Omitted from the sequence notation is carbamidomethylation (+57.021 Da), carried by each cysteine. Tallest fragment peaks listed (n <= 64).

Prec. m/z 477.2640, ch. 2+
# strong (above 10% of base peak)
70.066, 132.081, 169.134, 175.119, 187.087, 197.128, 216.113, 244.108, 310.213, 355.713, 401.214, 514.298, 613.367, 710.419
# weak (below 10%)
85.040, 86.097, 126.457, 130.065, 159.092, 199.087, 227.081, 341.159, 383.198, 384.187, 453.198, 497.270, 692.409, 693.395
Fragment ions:
y1: 175.119
y3: 401.214
y4: 514.298
y5: 613.367
y6: 710.419
y6²⁺: 355.713
b2: 244.108
b3: 341.159
y3-NH3: 384.187
y4-NH3: 497.270
y6-H2O: 692.409
y6-NH3: 693.395
a2: 216.113
int(PV-CO): 169.134
int(PV): 197.128
int(PVI): 310.213
imm(P): 70.066
imm(L/I): 86.097
imm(W): 159.092
Top hit: GWPVIPER, very strong
Calculated mass: 952.5131 Da
Bond coverage: 5 of 7
Protein match: BTB domain-containing protein (SMACR_07310, A0A8S8ZHR1)
Taxon: Sordaria macrospora
Precursor neutral mass: 952.513 Da
Order not shown by the fragments: G1-W2, P6-E7

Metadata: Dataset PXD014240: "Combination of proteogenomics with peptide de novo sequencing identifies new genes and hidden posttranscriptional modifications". Sample: Sordaria macrospora. Conditions of this sample: strain: R19027 (wild type); genotype: wild type; genome: PRJNA391581; material: mycelium; time: 7 days; medium: BMM liquid medium; method: trypsin digestion, pH 8. Protein cleavage by trypsin.